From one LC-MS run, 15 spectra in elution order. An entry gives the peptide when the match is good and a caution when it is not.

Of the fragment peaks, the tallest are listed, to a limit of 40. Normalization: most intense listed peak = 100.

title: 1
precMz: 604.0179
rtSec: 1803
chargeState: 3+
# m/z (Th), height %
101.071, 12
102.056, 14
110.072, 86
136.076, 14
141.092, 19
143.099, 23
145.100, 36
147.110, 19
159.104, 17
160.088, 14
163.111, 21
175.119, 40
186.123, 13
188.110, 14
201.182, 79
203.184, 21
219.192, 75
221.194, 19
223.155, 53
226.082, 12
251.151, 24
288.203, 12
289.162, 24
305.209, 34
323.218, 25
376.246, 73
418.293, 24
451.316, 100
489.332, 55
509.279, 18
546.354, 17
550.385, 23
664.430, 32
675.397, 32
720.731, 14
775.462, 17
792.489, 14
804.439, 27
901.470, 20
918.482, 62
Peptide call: (itraq8)-ALGEENVQNVK(itraq8) as its M+1 isotope
Probability: 0.99
Fragment assignments:
101.071,imm. Q
102.056,imm. E
305.209,tag ion
376.246,b1
451.316,y1
489.332,b2
546.354,b3
550.385,y2
664.430,y3
675.397,b4
775.462,y4-NH3
792.489,y4
804.439,b5
918.482,b6

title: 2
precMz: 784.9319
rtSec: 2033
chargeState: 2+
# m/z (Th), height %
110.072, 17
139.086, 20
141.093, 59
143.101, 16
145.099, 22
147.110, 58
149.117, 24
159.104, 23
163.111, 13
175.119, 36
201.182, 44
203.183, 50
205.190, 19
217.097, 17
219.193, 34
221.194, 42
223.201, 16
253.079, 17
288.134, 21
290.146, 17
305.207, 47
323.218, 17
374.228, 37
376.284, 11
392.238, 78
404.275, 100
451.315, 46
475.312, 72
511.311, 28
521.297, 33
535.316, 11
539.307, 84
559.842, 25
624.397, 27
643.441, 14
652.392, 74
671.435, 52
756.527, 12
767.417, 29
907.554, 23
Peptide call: FSAAGDIGTANIK(itraq8)
Probability: 0.60
Fragment assignments:
217.097,b2-H2O
288.134,b3-H2O
451.315,y1
907.554,y6

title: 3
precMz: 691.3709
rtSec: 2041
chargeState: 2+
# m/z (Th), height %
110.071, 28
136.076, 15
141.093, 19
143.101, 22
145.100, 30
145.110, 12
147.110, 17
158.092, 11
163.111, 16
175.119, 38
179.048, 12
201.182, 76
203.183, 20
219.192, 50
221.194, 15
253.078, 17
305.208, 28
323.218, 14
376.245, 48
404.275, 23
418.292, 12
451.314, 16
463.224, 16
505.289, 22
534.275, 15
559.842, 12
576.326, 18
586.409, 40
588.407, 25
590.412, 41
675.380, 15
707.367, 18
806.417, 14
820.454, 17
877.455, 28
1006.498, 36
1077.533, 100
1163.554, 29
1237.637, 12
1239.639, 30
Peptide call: (itraq8)-AEAMLVSSGGR
Probability: 0.99
Fragment assignments:
158.092,y1-NH3
175.119,y1
376.245,b1
463.224,y5
505.289,b2
576.326,b3
675.380,y7
707.367,b4
806.417,y8
820.454,b5
877.455,y9
1006.498,y10

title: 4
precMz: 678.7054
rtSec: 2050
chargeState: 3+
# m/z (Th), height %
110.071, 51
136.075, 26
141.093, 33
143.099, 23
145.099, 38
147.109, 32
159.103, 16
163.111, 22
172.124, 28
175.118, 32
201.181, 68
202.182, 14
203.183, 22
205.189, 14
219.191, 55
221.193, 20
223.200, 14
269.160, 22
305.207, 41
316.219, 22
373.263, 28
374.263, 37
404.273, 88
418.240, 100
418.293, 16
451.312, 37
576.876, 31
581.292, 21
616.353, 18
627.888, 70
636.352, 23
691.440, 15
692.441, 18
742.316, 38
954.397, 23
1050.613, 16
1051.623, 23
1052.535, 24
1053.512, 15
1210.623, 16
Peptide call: (itraq8)-VDRENQDLTLEQIR as its M+1 isotope
Probability: 0.30
Other contenders: (itraq8)-QTSPTDRLSRPQTSR, probability 0.10
Another sequence also explains some of the peaks.
Fragment assignments for the first candidate:
175.118,y1
404.273,b1
581.292,b7²⁺

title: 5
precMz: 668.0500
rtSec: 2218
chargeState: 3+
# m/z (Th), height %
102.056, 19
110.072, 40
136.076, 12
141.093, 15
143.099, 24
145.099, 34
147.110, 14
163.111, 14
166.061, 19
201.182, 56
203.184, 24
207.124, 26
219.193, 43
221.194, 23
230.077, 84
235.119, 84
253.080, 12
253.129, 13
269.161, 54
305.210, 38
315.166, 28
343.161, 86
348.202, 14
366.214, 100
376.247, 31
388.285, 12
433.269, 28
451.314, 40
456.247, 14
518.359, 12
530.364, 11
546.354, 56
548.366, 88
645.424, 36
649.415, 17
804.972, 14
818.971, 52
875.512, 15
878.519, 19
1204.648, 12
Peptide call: (itraq8)-AGLVTEEEAK(itraq8)PHL
Probability: 0.99
Fragment assignments:
102.056,imm. E
110.072,imm. H
269.161,y2
305.210,tag ion
348.202,y3-H2O
366.214,y3
376.247,b1
433.269,b2
518.359,a3
546.354,b3
645.424,b4
818.971,b10²⁺
875.512,b6

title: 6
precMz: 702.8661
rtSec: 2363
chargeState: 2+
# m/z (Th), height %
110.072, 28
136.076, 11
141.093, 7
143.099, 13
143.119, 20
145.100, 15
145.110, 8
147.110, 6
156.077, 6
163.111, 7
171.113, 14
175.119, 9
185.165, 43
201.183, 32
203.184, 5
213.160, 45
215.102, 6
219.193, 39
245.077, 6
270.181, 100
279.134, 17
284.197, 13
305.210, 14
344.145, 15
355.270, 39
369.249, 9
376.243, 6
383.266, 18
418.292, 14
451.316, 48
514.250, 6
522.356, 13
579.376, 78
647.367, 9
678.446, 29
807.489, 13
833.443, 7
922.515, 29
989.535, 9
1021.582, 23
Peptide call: (itraq8)-AAEAWVGHPY
Probability: 0.50
Fragment assignments:
110.072,imm. H
136.076,imm. Y
279.134,y2
305.210,tag ion
376.243,b1
647.367,b4
833.443,b5
989.535,b7

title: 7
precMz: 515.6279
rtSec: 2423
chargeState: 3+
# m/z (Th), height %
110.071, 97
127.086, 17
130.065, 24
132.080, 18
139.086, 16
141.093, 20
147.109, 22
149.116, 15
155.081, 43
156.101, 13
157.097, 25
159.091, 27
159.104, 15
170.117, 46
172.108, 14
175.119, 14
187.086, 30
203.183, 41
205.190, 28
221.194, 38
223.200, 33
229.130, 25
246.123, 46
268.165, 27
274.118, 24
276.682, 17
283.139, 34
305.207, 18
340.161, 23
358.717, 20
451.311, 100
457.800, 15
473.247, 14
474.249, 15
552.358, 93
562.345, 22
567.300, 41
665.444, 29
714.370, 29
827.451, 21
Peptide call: SWGPGQPGLLTK(itraq8)
Probability: 0.50
Fragment assignments:
159.091,imm. W
246.123,a2
274.118,b2
276.682,y2²⁺
283.139,int. PGQ
305.207,tag ion
451.311,y1
457.800,y6-H2O²⁺
552.358,y2
665.444,y3

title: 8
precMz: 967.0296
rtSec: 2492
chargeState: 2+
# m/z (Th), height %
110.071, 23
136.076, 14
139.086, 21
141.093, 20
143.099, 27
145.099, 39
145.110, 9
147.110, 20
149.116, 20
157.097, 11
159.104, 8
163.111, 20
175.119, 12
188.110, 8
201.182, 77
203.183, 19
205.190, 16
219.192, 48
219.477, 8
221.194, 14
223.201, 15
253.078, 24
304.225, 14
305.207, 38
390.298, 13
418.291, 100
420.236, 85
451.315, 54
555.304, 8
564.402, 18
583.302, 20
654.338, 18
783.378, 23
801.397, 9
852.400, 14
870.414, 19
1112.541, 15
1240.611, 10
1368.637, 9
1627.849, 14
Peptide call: (itraq8)-DYAESIEQQLK(itraq8) as its M+1 isotope
Probability: 0.99
Fragment assignments:
136.076,imm. Y
420.236,b1
451.315,y1
555.304,a2
564.402,y2
583.302,b2
654.338,b3
783.378,b4
852.400,b5-H2O
870.414,b5
1112.541,b7
1240.611,b8
1368.637,b9

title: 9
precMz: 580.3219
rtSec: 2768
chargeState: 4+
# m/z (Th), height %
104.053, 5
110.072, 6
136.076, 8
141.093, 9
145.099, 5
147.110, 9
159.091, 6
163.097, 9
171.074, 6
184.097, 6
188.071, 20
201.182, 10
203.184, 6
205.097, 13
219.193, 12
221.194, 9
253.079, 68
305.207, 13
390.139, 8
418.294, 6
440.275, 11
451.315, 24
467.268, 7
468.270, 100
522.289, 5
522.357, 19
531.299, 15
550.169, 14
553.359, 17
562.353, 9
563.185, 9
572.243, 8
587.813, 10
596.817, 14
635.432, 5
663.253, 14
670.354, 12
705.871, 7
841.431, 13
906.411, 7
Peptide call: (itraq8)-REGDIVSMFAN(deam)SALAK(itraq8)
Probability: 0.50
Other contenders: (itraq8)-REGDIVSMFANSALAK(itraq8) as its M+1 isotope, probability 0.40
Either deamidation, or the instrument picked a heavier isotope.
Fragment assignments for the first candidate:
104.053,imm. M
451.315,y1
522.289,b7-H2O²⁺
522.357,y2
531.299,b7²⁺
562.353,a2
587.813,b8-H2O²⁺
596.817,b8²⁺
635.432,y3
670.354,b9²⁺
705.871,b10²⁺

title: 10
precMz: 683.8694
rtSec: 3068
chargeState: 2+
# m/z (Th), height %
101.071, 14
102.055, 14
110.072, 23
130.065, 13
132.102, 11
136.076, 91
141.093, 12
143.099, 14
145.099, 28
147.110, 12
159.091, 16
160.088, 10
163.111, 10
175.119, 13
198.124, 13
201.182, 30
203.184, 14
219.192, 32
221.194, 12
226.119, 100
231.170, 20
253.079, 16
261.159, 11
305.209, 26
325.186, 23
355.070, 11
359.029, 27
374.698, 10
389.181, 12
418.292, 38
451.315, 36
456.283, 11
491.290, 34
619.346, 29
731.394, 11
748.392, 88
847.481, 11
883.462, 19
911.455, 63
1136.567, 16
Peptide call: (itraq8)-WQEYPQVL
Probability: 0.98
Fragment assignments:
101.071,imm. Q
102.055,imm. E
132.102,y1
136.076,imm. Y
159.091,imm. W
231.170,y2
325.186,int. PQV
389.181,int. YPQ
456.283,y4
491.290,b1
619.346,b2
748.392,b3
883.462,a4
911.455,b4
1136.567,b6

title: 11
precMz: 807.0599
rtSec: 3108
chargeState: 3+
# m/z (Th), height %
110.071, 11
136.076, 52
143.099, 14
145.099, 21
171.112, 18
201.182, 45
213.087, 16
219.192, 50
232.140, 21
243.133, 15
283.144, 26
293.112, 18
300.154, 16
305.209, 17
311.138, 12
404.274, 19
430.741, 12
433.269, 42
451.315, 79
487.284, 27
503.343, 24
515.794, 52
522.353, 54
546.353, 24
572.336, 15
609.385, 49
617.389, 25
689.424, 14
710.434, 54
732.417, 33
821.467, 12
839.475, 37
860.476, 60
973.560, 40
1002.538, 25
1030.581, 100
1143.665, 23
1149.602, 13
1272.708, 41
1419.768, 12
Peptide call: unidentified

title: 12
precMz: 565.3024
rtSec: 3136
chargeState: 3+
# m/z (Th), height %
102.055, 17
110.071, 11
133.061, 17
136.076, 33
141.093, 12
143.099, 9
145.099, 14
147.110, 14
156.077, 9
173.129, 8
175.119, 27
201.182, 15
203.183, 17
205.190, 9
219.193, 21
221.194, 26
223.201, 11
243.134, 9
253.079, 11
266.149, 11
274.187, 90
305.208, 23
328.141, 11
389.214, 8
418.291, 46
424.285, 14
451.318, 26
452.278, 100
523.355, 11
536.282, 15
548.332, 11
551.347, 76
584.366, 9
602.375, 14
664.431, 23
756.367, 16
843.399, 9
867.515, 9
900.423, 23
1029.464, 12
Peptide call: (itraq8)-FVLEGSGYFDVR as its M+1 isotope
Probability: 0.99
Fragment assignments:
102.055,imm. E
136.076,imm. Y
175.119,y1
243.134,int. LE
274.187,y2
389.214,y3
424.285,a1
452.278,b1
523.355,a2
536.282,y4
551.347,b2
664.431,b3
756.367,y6
843.399,y7
900.423,y8
1029.464,y9

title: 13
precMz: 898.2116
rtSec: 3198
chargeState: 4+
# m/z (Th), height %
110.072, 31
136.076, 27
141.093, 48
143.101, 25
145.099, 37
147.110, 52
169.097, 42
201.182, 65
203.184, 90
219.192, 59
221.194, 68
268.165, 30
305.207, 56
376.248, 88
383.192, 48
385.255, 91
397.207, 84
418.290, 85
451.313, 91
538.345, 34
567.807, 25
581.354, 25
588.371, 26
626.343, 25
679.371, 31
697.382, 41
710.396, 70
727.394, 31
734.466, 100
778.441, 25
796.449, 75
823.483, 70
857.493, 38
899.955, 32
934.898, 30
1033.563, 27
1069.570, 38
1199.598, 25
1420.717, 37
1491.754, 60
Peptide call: (itraq8)-GSFTVPGLEPFSQVEVC(cam)MSVPGRDEEK(itraq8)
Probability: 0.60
Fragment assignments:
451.313,y1
567.807,y7²⁺
679.371,b4-H2O
697.382,b4
778.441,b5-H2O
796.449,b5
1199.598,y18²⁺

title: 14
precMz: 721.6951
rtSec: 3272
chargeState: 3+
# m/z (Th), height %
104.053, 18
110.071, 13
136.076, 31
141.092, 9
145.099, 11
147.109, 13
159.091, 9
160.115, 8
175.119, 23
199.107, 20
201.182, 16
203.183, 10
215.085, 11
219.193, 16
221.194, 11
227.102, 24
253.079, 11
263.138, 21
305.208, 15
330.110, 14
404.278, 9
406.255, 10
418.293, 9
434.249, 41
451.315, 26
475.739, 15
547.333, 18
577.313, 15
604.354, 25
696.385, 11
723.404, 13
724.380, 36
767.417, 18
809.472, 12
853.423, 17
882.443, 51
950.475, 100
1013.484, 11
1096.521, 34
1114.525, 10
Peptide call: (itraq8)-ELGYDMTVPEFSAMIR
Probability: 0.99
Fragment assignments:
104.053,imm. M
136.076,imm. Y
175.119,y1
199.107,int. PE-CO
227.102,int. PE
305.208,tag ion
406.255,a1
434.249,b1
475.739,y8²⁺
547.333,b2
577.313,y5
604.354,b3
724.380,y6
767.417,b4
853.423,y7
882.443,b5
950.475,y8
1013.484,b6
1096.521,b7-H2O
1114.525,b7

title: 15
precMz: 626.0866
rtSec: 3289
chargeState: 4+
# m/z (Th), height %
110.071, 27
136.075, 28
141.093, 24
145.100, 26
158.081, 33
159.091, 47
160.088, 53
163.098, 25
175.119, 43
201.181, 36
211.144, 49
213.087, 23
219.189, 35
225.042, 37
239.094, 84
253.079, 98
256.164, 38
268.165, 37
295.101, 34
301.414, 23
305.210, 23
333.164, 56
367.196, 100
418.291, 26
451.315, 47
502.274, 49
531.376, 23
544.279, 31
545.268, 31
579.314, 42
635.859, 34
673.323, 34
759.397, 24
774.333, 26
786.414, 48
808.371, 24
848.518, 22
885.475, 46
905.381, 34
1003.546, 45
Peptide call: (itraq8)-FHDTVVPGLLLVMDDSANPR as its M+1 isotope
Probability: 0.90
Fragment assignments:
110.071,imm. H
175.119,y1
268.165,int. PGL
305.210,tag ion
502.274,b6²⁺
544.279,y5
579.314,b8²⁺
635.859,b9²⁺
774.333,y7
905.381,y8
1003.546,b6

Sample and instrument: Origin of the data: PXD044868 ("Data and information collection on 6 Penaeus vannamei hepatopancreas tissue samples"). organism=Penaeus vannamei. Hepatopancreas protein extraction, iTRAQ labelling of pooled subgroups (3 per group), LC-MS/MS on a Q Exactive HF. The sample: material: hepatopancreas; treatment: white spot syndrome virus infection; time: 12 h post infection. Cleaved with trypsin. Tandem mass spectra were obtained on Q Exactive HF.